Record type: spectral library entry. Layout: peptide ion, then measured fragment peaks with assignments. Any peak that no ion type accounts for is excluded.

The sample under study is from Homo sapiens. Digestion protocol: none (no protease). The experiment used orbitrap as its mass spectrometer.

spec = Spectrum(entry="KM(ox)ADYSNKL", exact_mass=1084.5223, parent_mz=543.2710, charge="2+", mzs=np.array([84.082, 86.097, 101.108, 132.101, 136.076, 212.139, 259.110, 260.197, 461.271, 462.200, 511.269, 534.754, 561.269, 608.243, 624.333, 625.267, 648.302, 712.295, 762.340, 793.373, 810.398, 826.339, 893.435]), intensities=np.array([100, 9, 4, 3, 10, 9, 4, 8, 4, 6, 7, 8, 4, 3, 5, 8, 5, 8, 7, 5, 4, 7, 5]), annotation=["imm. K-NH3", "imm. L/I", "a1", "y1", "imm. Y", "b2-CH4SO", "b2-NH3", "y2", "y4", "b4", "prec-CH4SO++", "prec-NH3++", "b5-CH4SO", "b5-NH3", "y5", "b5", "b6-CH4SO", "b6", "b7-CH4SO", "y7-NH3", "y7", "b7", "y8-CH4SO"])
Posterior probability: 0.99

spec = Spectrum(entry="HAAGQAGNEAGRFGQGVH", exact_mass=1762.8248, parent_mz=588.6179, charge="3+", mzs=np.array([129.066, 143.083, 156.077, 181.109, 200.104, 209.104, 257.125, 262.130, 280.141, 312.167, 371.168, 418.687, 465.221, 520.253, 536.256, 582.612, 650.310, 742.854, 755.357, 778.371, 795.889, 804.887, 813.886, 857.434, 928.479, 1228.575, 1299.630]), intensities=np.array([9, 5, 100, 41, 6, 66, 10, 19, 9, 8, 8, 9, 10, 8, 9, 10, 10, 16, 32, 22, 7, 13, 12, 14, 12, 12, 9]), annotation=["int. AG", "int. AA", "y1", "a2", "int. QA", "b2", "int. AGQ", "b3-H2O", "b3", "y3", "int. QAGN", "b9++", "b5", "y10-H2O++", "b6", "prec-H2O+++", "y13++", "y15++", "b16++", "y16++", "b17-H2O++", "b17++", "y17++", "y8", "y9", "y12", "y13"])
Posterior probability: 0.99

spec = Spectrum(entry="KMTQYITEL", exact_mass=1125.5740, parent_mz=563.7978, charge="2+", mzs=np.array([84.082, 86.097, 101.071, 102.056, 132.102, 136.076, 187.144, 197.129, 203.103, 215.141, 230.114, 231.098, 243.135, 260.142, 292.131, 344.182, 393.177, 424.718, 433.727, 472.223, 489.250, 506.258, 524.216, 634.300, 635.287, 652.314, 737.399, 748.372, 765.397, 848.436]), intensities=np.array([19, 100, 7, 29, 51, 29, 5, 28, 20, 4, 11, 36, 59, 4, 4, 4, 15, 4, 6, 8, 11, 5, 5, 7, 10, 38, 9, 6, 17, 21]), annotation=["imm. K-NH3", "imm. L/I", "imm. Q", "imm. E", "y1", "imm. Y", "int. IT-CO", "int. IT-H2O", "int. TE-CO", "int. IT", "int. TQ", "int. TE", "y2-H2O", "b2", "int. QY", "y3-H2O", "int. TQY", "b7-H2O++", "b7++", "b4-NH3", "b4", "int. TQYI", "int. MTQY", "b5-H2O", "b5-NH3", "b5", "a6", "b6-NH3", "b6", "b7-H2O"])
Posterior probability: 0.99

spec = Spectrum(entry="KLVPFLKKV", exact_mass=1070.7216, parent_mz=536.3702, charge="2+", mzs=np.array([84.081, 86.097, 101.108, 120.081, 224.177, 225.160, 242.187, 246.182, 313.262, 323.246, 324.228, 341.256, 358.214, 366.245, 374.280, 486.309, 487.363, 585.376, 614.406, 698.457, 731.484, 830.553, 943.629]), intensities=np.array([100, 88, 17, 22, 12, 15, 36, 24, 10, 21, 7, 26, 40, 9, 12, 31, 7, 16, 22, 9, 67, 18, 7]), annotation=["imm. K-NH3", "imm. L/I", "a1", "imm. F", "b2-H2O", "b2-NH3", "b2", "y2", "a3", "b3-H2O", "b3-NH3", "b3", "int. PFL", "y6++", "y3", "int. PFLK", "y4", "b5", "int. PFLKK", "b6", "y6", "y7", "y8"])
Posterior probability: 0.99

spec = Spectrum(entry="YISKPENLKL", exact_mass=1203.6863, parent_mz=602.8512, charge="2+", mzs=np.array([84.080, 86.097, 136.076, 198.125, 216.135, 227.104, 242.188, 243.172, 249.160, 260.198, 277.155, 341.147, 357.212, 364.188, 454.230, 464.778, 487.326, 582.326, 589.333, 696.401, 713.423, 832.426, 841.511, 910.532, 911.512, 917.515, 928.548, 945.507, 1041.636]), intensities=np.array([47, 45, 77, 5, 34, 3, 5, 4, 100, 19, 18, 17, 3, 4, 22, 6, 5, 21, 3, 3, 48, 8, 5, 5, 4, 4, 57, 13, 4]), annotation=["imm. K-NH3", "imm. L/I", "imm. Y", "int. SK-H2O", "int. SK", "int. PE", "y2-H2O", "y2-NH3", "a2", "y2", "b2", "int. PEN", "y6++", "b3", "int. PENL", "y8++", "y4", "int. PENLK", "b5", "y6-NH3", "y6", "b7", "y7", "y8-H2O", "y8-NH3", "a8", "y8", "b8", "y9"])
Posterior probability: 0.99